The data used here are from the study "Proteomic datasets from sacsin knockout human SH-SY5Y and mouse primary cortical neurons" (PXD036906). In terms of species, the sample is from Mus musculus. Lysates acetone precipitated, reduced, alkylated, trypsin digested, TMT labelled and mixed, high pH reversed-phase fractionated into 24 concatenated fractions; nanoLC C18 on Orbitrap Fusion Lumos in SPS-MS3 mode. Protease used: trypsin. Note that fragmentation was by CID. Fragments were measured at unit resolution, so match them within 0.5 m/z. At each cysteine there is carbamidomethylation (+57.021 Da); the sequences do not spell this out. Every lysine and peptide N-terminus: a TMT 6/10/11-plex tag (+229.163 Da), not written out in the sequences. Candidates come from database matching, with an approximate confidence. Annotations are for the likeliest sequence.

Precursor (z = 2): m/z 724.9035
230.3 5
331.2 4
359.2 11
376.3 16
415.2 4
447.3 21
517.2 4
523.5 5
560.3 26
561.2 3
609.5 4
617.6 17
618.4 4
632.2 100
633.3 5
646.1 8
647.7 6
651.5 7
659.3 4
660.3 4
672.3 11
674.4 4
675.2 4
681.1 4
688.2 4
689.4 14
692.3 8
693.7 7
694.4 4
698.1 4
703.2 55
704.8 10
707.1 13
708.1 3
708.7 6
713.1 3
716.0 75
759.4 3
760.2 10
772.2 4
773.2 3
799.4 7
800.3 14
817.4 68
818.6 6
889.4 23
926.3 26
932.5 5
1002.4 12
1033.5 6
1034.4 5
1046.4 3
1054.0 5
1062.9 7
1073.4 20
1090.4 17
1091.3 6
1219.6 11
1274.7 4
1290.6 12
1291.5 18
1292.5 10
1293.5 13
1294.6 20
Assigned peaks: b4 (632.2), prec-18^2 (716.0), y5 (817.4), y3 (560.3), b6 (889.4), y2 (447.3), b8 (1073.4), y8 (1090.4), y1 (376.3), y4 (689.4), y5-17 (800.3), b7 (1002.4), b1 (359.2), y4-17 (672.3), b5 (760.2), y5-18 (799.4), y7 (1033.5), y8 M+1 (1091.3), b4 M+1 (633.3), y6 (932.5), b3 (517.2), a1 (331.2), y3 M+1 (561.2)
Putative peptide: EGTDQELAK (confidence 0.99)
Formula: C56[13C]8H107N13[15N]2O22; Theoretical neutral mass: 1447.7924 Da; Precursor error: +0.0 ppm; Matched intensity: 58%; Cleavages seen: 8 of 8; Protein match: Nuclear mitotic apparatus protein 1 (Numa1, E9Q7G0); Order taken from the database: none